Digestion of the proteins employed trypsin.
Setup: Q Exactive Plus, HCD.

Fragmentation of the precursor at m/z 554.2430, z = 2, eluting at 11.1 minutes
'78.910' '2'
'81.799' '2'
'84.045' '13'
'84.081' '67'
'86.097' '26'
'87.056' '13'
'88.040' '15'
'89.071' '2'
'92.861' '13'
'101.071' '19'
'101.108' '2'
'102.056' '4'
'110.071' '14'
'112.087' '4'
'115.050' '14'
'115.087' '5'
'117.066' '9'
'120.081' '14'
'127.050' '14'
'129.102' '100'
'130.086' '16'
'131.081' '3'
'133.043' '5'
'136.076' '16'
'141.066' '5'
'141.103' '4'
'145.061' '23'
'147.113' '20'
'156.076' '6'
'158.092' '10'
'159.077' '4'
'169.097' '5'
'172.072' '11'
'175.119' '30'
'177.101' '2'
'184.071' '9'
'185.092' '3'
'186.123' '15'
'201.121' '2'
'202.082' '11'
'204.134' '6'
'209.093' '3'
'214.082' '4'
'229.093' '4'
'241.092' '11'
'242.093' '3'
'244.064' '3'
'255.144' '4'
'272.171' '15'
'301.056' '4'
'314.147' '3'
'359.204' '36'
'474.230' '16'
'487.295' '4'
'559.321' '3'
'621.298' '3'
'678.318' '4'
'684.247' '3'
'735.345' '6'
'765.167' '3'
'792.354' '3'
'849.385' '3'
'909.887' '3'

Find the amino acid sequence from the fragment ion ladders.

From precursor m/z 554.2430 and charge 2+, the neutral mass comes to 1106.471 Da.

y series, C-terminal end first, starting from the mass of water plus a proton (19.018):
y1 175.119: +156.101 = R
y2 272.171: +97.052 = P
y3 359.204: +87.033 = S
y4 474.230: +115.026 = D
y5 621.298: +147.068 = F
y6 678.318: +57.020 = G
y7 735.345: +57.027 = G
y(n) 849.385: +114.040 = a gap consistent with N, or G + G
Last y ion to MH+: 258.09 = a gap consistent with E + E

The b ions, taken from the N-terminus, build up from a proton (1.007):
b2 145.061: +144.054 = a gap (could be G + S, in either order)
b3 202.082: +57.021 = G

Between the cleavages of b 202.082 and y 849.385, by the precursor mass: 57.02 = G

These singly charged ions give only part of the sequence: [gap 144.054]GG[gap 114.040]GGFDSPR.

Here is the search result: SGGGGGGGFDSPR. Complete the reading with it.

144.054: SG, 144.053 by calculation
114.040: GG, 114.043 by calculation
The peptide's calculated mass is 1106.474 Da.

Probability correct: 99%
Ion assignments: 175.119 = y1 | 272.171 = y2 | 359.204 = y3 | 474.230 = y4 | 621.298 = y5 | 678.318 = y6 | 735.345 = y7 | 849.385 = y9 | 145.061 = b2 | 202.082 = b3 | 158.092 = y1-NH3 | 255.144 = y2-NH3 | 127.050 = b2-H2O | 184.071 = b3-H2O | 241.092 = b4-H2O | 117.066 = a2 | 172.072 = int. GGG | 229.093 = int. GGGG | 88.040 = Imm-D | 112.087 = Imm-R-NH3 | 120.081 = Imm-F